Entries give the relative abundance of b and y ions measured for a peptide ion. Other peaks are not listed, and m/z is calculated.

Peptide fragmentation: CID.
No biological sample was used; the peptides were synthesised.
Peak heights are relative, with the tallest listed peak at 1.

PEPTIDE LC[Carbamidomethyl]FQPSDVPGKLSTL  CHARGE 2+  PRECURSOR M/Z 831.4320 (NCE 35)
<pre>
peak 274.122 / 0.06 = b2
peak 320.182 / 0.01 = y3
peak 358.221 / 0.02 = y7 2+
peak 421.190 / 0.04 = b3
peak 433.266 / 0.02 = y4
peak 465.269 / 0.02 = y9 2+
peak 549.249 / 0.17 = b4
peak 557.311 / 0.04 = y11 2+
peak 561.361 / 0.02 = y5
peak 615.303 / 0.03 = b11 2+
peak 618.382 / 0.04 = y6
peak 621.340 / 0.03 = y12 2+
peak 646.302 / 0.03 = b5
peak 671.845 / 0.06 = b12 2+
peak 694.875 / 0.08 = y13 2+
peak 715.361 / 1.00 = b13 2+
peak 715.435 / 1.00 = y7
peak 733.334 / 0.05 = b6
peak 765.885 / 0.13 = b14 2+
peak 774.890 / 0.05 = y14 2+
peak 814.503 / 0.34 = y8
peak 848.361 / 0.08 = b7
peak 929.530 / 0.18 = y9
peak 947.429 / 0.51 = b8
peak 1016.562 / 0.05 = y10
peak 1044.482 / 0.02 = b9
peak 1101.503 / 0.02 = b10
peak 1113.615 / 0.74 = y11
peak 1229.598 / 0.06 = b11
peak 1241.674 / 0.04 = y12
peak 1342.682 / 0.05 = b12
peak 1388.742 / 0.08 = y13
peak 1429.714 / 0.03 = b13
peak 1530.762 / 0.01 = b14
</pre>

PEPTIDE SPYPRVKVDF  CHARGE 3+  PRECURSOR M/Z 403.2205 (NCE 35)
<pre>
peak 166.086 / 0.06 = y1
peak 185.092 / 0.07 = b2
peak 254.642 / 0.01 = y4 2+
peak 281.113 / 0.02 = y2
peak 301.158 / 0.01 = b5 2+
peak 304.176 / 0.01 = y5 2+
peak 348.155 / 0.07 = b3
peak 350.692 / 0.01 = b6 2+
peak 380.182 / 0.02 = y3
peak 382.227 / 0.03 = y6 2+
peak 414.740 / 0.01 = b7 2+
peak 430.753 / 0.19 = y7 2+
peak 445.208 / 0.01 = b4
peak 464.274 / 0.01 = b8 2+
peak 508.277 / 0.01 = y4
peak 512.285 / 1.00 = y8 2+
peak 521.788 / 0.14 = b9 2+
peak 560.811 / 0.70 = y9 2+
peak 601.309 / 0.01 = b5
peak 607.345 / 0.01 = y5
peak 700.378 / 0.01 = b6
peak 763.446 / 0.01 = y6
peak 828.473 / 0.01 = b7
peak 860.499 / 0.01 = y7
peak 1023.562 / 0.01 = y8
</pre>

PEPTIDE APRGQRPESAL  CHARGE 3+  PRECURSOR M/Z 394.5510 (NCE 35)
<pre>
peak 132.102 / 0.05 = y1
peak 169.097 / 0.01 = b2
peak 203.139 / 0.01 = y2
peak 255.643 / 0.01 = b5 2+
peak 290.171 / 0.01 = y3
peak 325.198 / 0.01 = b3
peak 333.693 / 0.01 = b6 2+
peak 336.687 / 0.01 = y6 2+
peak 446.741 / 0.01 = b8 2+
peak 490.257 / 0.05 = b9 2+
peak 507.278 / 0.01 = y9 2+
peak 525.776 / 1.00 = b10 2+
peak 555.804 / 0.01 = y10 2+
peak 666.379 / 0.01 = b6
peak 672.367 / 0.01 = y6
</pre>

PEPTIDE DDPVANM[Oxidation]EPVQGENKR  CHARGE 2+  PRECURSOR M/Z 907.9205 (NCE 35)
<pre>
peak 303.214 / 0.01 = y2
peak 328.114 / 0.01 = b3
peak 417.257 / 0.02 = y3
peak 427.182 / 0.01 = b4
peak 464.254 / 0.01 = y8 2+
peak 498.219 / 0.02 = b5
peak 528.775 / 0.01 = y9 2+
peak 546.299 / 0.01 = y4
peak 602.293 / 0.01 = y10 2+
peak 603.321 / 0.05 = y5
peak 612.262 / 0.01 = b6
peak 659.314 / 0.04 = y11 2+
peak 694.833 / 0.09 = y12 2+
peak 731.379 / 0.04 = y6
peak 744.367 / 0.01 = y13 2+
peak 759.298 / 0.02 = b7
peak 792.894 / 1.00 = y14 2+
peak 820.865 / 0.01 = b15 2+
peak 830.448 / 0.01 = y7
peak 850.407 / 0.18 = y15 2+
peak 888.340 / 0.02 = b8
peak 927.501 / 0.19 = y8
peak 985.393 / 0.01 = b9
peak 1056.543 / 0.05 = y9
peak 1084.462 / 0.01 = b10
peak 1203.579 / 0.02 = y10
peak 1212.520 / 0.01 = b11
peak 1269.542 / 0.01 = b12
peak 1317.622 / 0.04 = y11
peak 1388.659 / 0.03 = y12
peak 1398.584 / 0.01 = b13
peak 1487.727 / 0.01 = y13
peak 1512.627 / 0.01 = b14
peak 1584.780 / 0.01 = y14
peak 1640.722 / 0.01 = b15
</pre>

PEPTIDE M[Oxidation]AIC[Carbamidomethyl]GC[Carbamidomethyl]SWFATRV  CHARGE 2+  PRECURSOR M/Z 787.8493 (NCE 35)
<pre>
peak 274.187 / 0.12 = y2
peak 332.164 / 0.35 = b3
peak 375.235 / 0.20 = y3
peak 390.214 / 0.01 = y6 2+
peak 446.272 / 0.46 = y4
peak 492.194 / 0.13 = b4
peak 542.256 / 0.06 = y9 2+
peak 549.216 / 0.05 = b5
peak 593.341 / 0.47 = y5
peak 622.271 / 0.12 = y10 2+
peak 678.813 / 0.31 = y11 2+
peak 709.247 / 0.14 = b6
peak 714.332 / 0.44 = y12 2+
peak 729.310 / 0.66 = b12 2+
peak 779.420 / 0.69 = y6
peak 796.279 / 0.04 = b7
peak 866.452 / 0.27 = y7
peak 982.358 / 0.17 = b8
peak 1026.483 / 0.14 = y8
peak 1083.504 / 0.56 = y9
peak 1129.426 / 0.25 = b9
peak 1200.464 / 0.14 = b10
peak 1243.535 / 1.00 = y10
peak 1301.511 / 0.10 = b11
peak 1356.619 / 0.18 = y11
peak 1427.656 / 0.01 = y12
peak 1457.612 / 0.01 = b12
</pre>

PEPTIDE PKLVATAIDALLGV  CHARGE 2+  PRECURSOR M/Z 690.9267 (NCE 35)
<pre>
peak 226.155 / 0.02 = b2
peak 288.192 / 0.03 = y3
peak 339.239 / 0.03 = b3
peak 341.218 / 0.01 = b7 2+
peak 401.276 / 0.03 = y4
peak 438.307 / 0.07 = b4
peak 455.274 / 0.02 = b9 2+
peak 472.313 / 0.06 = y5
peak 490.792 / 0.05 = b10 2+
peak 509.345 / 0.06 = b5
peak 547.334 / 0.14 = b11 2+
peak 587.340 / 0.08 = y6
peak 603.876 / 0.12 = b12 2+
peak 610.392 / 0.11 = b6
peak 632.387 / 1.00 = b13 2+
peak 681.429 / 0.73 = b7
peak 700.424 / 0.04 = y7
peak 771.461 / 0.05 = y8
peak 794.513 / 0.14 = b8
peak 872.509 / 0.03 = y9
peak 909.540 / 0.07 = b9
peak 943.546 / 0.07 = y10
peak 980.578 / 0.12 = b10
peak 1042.614 / 0.07 = y11
peak 1093.662 / 0.14 = b11
peak 1155.698 / 0.02 = y12
peak 1206.746 / 0.01 = b12
peak 1263.767 / 0.01 = b13
peak 1283.793 / 0.01 = y13
</pre>

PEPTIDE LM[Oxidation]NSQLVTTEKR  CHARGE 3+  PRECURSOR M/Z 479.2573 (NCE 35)
<pre>
peak 152.111 / 0.01 = y2 2+
peak 175.119 / 0.02 = y1
peak 261.127 / 0.13 = b2
peak 267.156 / 0.01 = y4 2+
peak 303.214 / 0.11 = y2
peak 317.680 / 0.08 = y5 2+
peak 367.214 / 0.05 = y6 2+
peak 375.170 / 0.02 = b3
peak 423.756 / 0.03 = y7 2+
peak 432.257 / 0.03 = y3
peak 462.202 / 0.02 = b4
peak 487.785 / 0.01 = y8 2+
peak 531.301 / 0.18 = y9 2+
peak 533.304 / 0.07 = y4
peak 588.323 / 1.00 = y10 2+
peak 590.260 / 0.10 = b5
peak 631.326 / 0.01 = b11 2+
peak 634.352 / 0.31 = y5
peak 661.840 / 0.34 = y11 2+
peak 703.344 / 0.14 = b6
peak 733.420 / 0.07 = y6
peak 802.413 / 0.02 = b7
peak 846.504 / 0.02 = y7
peak 903.460 / 0.01 = b8
peak 974.563 / 0.01 = y8
peak 1004.508 / 0.01 = b9
peak 1061.595 / 0.01 = y9
peak 1133.551 / 0.01 = b10
peak 1175.638 / 0.01 = y10
</pre>

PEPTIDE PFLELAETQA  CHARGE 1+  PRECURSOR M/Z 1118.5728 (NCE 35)
<pre>
peak 319.161 / 0.01 = y3
peak 358.213 / 0.03 = b3
peak 448.204 / 0.01 = y4
peak 487.255 / 0.12 = b4
peak 519.241 / 0.01 = y5
peak 600.339 / 0.20 = b5
peak 632.325 / 0.04 = y6
peak 671.376 / 0.30 = b6
peak 761.368 / 0.02 = y7
peak 800.419 / 0.72 = b7
peak 874.452 / 0.02 = y8
peak 901.467 / 0.63 = b8
peak 1021.520 / 0.01 = y9
peak 1029.525 / 1.00 = b9
</pre>

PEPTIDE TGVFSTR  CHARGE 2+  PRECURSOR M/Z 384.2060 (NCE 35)
<pre>
peak 159.076 / 0.15 = b2
peak 175.119 / 0.02 = y1
peak 255.637 / 0.01 = y4 2+
peak 258.145 / 0.30 = b3
peak 276.167 / 0.06 = y2
peak 305.171 / 0.13 = y5 2+
peak 333.682 / 0.01 = y6 2+
peak 363.199 / 0.29 = y3
peak 405.213 / 0.07 = b4
peak 492.245 / 0.04 = b5
peak 510.267 / 1.00 = y4
peak 593.293 / 0.01 = b6
peak 609.336 / 0.21 = y5
peak 666.357 / 0.04 = y6
</pre>

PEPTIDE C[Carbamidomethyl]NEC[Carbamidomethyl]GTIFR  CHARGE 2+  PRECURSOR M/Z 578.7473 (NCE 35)
<pre>
peak 175.119 / 0.08 = y1
peak 275.081 / 0.35 = b2
peak 297.174 / 0.01 = y5 2+
peak 322.187 / 0.55 = y2
peak 377.189 / 0.08 = y6 2+
peak 404.123 / 0.44 = b3
peak 435.271 / 0.43 = y3
peak 441.711 / 0.03 = y7 2+
peak 536.319 / 0.27 = y4
peak 564.154 / 0.31 = b4
peak 593.341 / 0.58 = y5
peak 621.176 / 0.05 = b5
peak 722.223 / 0.12 = b6
peak 753.371 / 0.91 = y6
peak 835.307 / 0.06 = b7
peak 882.414 / 1.00 = y7
peak 982.376 / 0.10 = b8
peak 996.457 / 0.05 = y8
</pre>